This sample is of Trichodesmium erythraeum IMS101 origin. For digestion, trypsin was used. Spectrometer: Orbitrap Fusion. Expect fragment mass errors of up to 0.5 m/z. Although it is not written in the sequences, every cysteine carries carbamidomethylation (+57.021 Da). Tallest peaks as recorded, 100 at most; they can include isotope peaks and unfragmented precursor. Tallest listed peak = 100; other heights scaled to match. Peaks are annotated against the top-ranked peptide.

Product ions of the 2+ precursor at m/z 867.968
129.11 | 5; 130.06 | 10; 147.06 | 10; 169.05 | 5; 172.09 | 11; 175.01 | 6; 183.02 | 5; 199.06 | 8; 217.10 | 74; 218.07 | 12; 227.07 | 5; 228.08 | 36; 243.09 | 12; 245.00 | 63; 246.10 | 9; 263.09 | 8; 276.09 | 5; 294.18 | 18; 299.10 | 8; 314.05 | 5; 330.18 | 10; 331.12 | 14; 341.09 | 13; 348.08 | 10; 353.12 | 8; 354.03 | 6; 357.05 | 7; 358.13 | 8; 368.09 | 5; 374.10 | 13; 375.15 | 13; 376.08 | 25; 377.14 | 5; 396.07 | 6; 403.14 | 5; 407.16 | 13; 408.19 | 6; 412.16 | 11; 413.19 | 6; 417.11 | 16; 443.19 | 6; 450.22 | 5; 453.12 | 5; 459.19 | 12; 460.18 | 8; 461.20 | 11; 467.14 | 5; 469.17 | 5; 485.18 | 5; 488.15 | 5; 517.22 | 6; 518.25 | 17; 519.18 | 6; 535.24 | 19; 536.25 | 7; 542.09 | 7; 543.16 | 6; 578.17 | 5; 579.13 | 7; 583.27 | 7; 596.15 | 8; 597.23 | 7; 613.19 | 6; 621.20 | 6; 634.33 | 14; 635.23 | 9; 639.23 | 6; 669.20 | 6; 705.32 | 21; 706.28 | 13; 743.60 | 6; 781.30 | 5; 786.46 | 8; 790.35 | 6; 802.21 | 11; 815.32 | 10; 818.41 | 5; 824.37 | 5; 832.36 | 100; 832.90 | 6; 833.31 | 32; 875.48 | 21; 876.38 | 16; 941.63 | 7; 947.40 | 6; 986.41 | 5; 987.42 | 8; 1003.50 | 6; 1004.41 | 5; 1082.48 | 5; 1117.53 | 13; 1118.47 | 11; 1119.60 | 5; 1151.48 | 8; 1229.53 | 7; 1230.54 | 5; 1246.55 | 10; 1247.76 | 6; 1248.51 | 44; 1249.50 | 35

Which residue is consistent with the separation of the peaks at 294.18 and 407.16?
For a gap of 112.98, the match is leucine or isoleucine (L/I), with residue mass 113.08.

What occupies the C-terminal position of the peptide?
Lysine, i.e. K.

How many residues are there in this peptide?
Its length is 15 residues.

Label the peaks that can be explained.
mz,ion
129.11,y1-H2O
130.06,y1-NH3
147.06,y1
217.10,a2
227.07,b2-H2O
245.00,b2
276.09,y2-H2O
294.18,y2
348.08,a3
358.13,b3-H2O
376.08,b3
377.14,b3 isotope
407.16,y3
461.20,a4
517.22,y4-H2O
518.25,y4-NH3
519.18,y4-NH3 isotope
535.24,y4
536.25,y4 isotope
634.33,y5
705.32,y6
818.41,y7
832.36,a7
875.48,y8
986.41,y9-NH3
1003.50,y9
1117.53,y10
1118.47,y10 isotope
1229.53,y11-NH3
1230.54,y11-NH3 isotope
1246.55,y11

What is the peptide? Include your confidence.
1) MLMLENQGLAVQLFK: confident

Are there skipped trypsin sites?
Zero.

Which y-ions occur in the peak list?
y1, y2, y3, y4, y5, y6, y7, y8, y9, y10 and y11.

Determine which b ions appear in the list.
b2 and b3.